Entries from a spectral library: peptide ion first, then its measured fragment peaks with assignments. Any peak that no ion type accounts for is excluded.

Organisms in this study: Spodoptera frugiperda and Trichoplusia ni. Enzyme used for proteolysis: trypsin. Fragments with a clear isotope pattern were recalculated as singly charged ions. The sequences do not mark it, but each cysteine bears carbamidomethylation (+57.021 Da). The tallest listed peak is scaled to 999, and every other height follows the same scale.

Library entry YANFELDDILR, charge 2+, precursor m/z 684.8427
120.081  216 = immonium F
136.076  999 = immonium Y
158.092  34 = y1-NH3
175.119  243 = y1
186.088  63 = int. AN
201.123  142 = int. LD-CO
207.113  474 = a2
217.100  35 = b2-H2O
229.118  38 = int. LD
234.124  167 = int. NF-CO
235.107  275 = b2
249.123  45 = int. FE-CO
262.118  64 = int. NF
271.177  36 = y2-NH3
277.118  38 = int. FE
288.203  55 = y2
344.145  40 = int. LDD
349.151  140 = b3
391.162  44 = int. NFE
401.287  216 = y3
516.315  234 = y4
631.341  169 = y5
744.425  382 = y6
855.457  93 = y7-H2O
873.468  365 = y7
1020.536  256 = y8
1117.552  100 = y9-NH3
1134.579  240 = y9
1188.596  42 = y10-NH3
1205.616  101 = y10
ID confidence: very high

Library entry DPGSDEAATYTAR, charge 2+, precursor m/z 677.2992
136.076  134 = immonium Y
143.082  141 = int. AA
155.082  213 = int. PG
175.119  410 = y1
185.092  974 = a2
195.076  106 = b2-H2O
213.087  709 = b2
242.114  146 = a3
252.098  425 = b3-H2O
270.109  486 = b3
339.130  254 = b4-H2O
347.204  159 = y3
357.140  476 = b4
454.158  164 = b5-H2O
472.166  118 = b5
510.268  255 = y4
601.208  109 = b6
610.782  90 = y12-H2O^2
611.315  500 = y5
682.352  844 = y6
753.389  975 = y7
864.419  179 = y8-H2O
882.431  786 = y8
997.457  824 = y9
1084.491  638 = y10
1123.504  159 = y11-H2O
1141.511  999 = y11
1238.565  257 = y12
ID confidence: very high

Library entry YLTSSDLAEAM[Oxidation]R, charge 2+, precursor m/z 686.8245
136.076  999 = immonium Y
175.119  128 = y1
249.160  806 = a2
277.155  293 = b2
300.156  423 = int. DLA
329.193  80 = y3-CH4SO
393.191  69 = y3
522.235  65 = y4
529.274  125 = y5-CH4SO
593.270  149 = y5
642.358  173 = y6-CH4SO
706.355  90 = y6
757.385  97 = y7-CH4SO
821.381  65 = y7
844.416  157 = y8-CH4SO
908.416  87 = y8
931.447  248 = y9-CH4SO
995.450  114 = y9
1032.496  493 = y10-CH4SO
1096.495  176 = y10
ID confidence: very high